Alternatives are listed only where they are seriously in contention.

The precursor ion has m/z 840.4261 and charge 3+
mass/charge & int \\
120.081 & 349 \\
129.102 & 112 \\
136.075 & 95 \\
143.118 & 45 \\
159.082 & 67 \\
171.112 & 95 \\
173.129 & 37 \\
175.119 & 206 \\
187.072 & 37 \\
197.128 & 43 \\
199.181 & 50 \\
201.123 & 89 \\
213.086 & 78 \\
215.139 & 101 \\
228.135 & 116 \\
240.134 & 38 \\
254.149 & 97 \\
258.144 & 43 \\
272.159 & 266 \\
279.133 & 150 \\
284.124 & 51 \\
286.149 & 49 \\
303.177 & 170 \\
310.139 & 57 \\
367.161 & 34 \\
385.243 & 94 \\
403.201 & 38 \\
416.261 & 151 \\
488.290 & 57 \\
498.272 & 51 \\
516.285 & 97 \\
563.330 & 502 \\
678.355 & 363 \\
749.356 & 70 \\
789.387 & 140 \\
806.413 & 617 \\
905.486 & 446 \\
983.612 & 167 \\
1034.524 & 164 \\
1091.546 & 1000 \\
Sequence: TGILMLNMGGPETLGEVQDFLQR
Reliability: 98%
Runners-up: nothing close
PTMs: none | Mass error: +0.2 ppm | Explained intensity: 83% | Observed mass: 2518.256 Da | Order taken from the database: T1-I3, L6-L14
Fragment matches: y1 (175.119), y2 (303.177), y3 (416.261), y4 (563.330), y5 (678.355), y6 (806.413), y7 (905.486), y8 (1034.524), y9 (1091.546), b3 (272.159), b4 (385.243), b5 (516.285), y2-NH3 (286.149), y6-NH3 (789.387), b3-H2O (254.149), b5-H2O (498.272), a5 (488.290), internal GI-CO (143.118), internal GI (171.112), internal GE (187.072), internal TL-H2O (197.128), internal TL (215.139), internal LN (228.135), internal GPE (284.124), imm. F (120.081)

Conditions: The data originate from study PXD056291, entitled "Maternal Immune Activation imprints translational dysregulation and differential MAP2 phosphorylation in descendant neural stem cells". Taxonomy: Mus musculus. Digestion protease: trypsin. Tandem mass spectra were obtained on Q Exactive.